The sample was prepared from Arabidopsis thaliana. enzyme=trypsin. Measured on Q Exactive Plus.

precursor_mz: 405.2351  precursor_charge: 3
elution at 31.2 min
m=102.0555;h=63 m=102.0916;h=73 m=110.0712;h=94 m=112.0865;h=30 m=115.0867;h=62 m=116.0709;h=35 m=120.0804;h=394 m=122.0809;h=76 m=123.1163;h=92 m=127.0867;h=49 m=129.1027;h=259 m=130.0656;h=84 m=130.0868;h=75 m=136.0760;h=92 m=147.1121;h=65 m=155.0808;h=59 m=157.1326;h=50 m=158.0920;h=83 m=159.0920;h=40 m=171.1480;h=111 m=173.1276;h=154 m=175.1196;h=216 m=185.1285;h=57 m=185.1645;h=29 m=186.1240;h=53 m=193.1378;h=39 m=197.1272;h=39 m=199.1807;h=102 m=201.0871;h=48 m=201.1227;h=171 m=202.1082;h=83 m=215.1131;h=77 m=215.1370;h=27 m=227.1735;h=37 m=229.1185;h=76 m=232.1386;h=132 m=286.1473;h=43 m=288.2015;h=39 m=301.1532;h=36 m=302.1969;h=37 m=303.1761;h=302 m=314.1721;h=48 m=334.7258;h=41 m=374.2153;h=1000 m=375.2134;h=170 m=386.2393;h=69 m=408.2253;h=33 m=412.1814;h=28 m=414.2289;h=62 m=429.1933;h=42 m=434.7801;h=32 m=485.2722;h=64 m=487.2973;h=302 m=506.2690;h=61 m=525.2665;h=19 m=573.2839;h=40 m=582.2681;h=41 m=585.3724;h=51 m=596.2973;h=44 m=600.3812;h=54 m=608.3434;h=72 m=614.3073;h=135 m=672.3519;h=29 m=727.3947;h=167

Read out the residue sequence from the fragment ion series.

With m/z 405.2351 and charge 3+, the precursor has a neutral mass of 1212.683 Da.

In the y series, reading runs from the C-terminus and begins at water plus a proton (19.018):
y1 175.1196: +156.1018 = R
y2 232.1386: +57.0190 = G
y3 303.1761: +71.0375 = A
y4 374.2153: +71.0392 = A
y5 487.2973: +113.0820 = L/I
y6 600.3812: +113.0839 = L/I
MH+ - last y ion: 613.31 = residues not identified by this step

For the b series, read from the N-terminus and start from a proton (1.007):
b2 186.1240: +185.1167 = a gap that could be G + K
b3 301.1532: +115.0292 = D
b4 414.2289: +113.0757 = L/I
b5 485.2722: +71.0433 = A
b6 614.3073: +129.0351 = E
b7 727.3947: +113.0874 = L/I

Combined: {185.1167}DLAELLAAGR. These steps give only the mass of each gap. L = Leu or Ile.

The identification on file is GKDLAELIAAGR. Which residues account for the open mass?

Gap 185.1167 -> GK (185.116)
Its calculated mass is 1212.683 Da, and the precursor gives 1212.683.

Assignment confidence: almost certain
Peaks accounted for:
- imm. E, 102.06
- imm. R-NH3, 112.09
- int. LA-CO, 157.13
- y1-NH3, 158.09
- y1, 175.12
- int. LA, 185.13
- b2, 186.12
- int. LI-CO, 199.18
- int. AE, 201.09
- int. DL-CO, 201.12
- y2-NH3, 215.11
- int. LI, 227.17
- int. DL, 229.12
- y2, 232.14
- y3-NH3, 286.15
- b3, 301.15
- y3, 303.18
- int. LAE, 314.17
- y4, 374.22
- a4, 386.24
- b4, 414.23
- int. DLAE, 429.19
- b5, 485.27
- y5, 487.30
- y10-NH3 2+, 506.27
- b6-H2O, 596.30
- y6, 600.38
- b6, 614.31
- b7, 727.39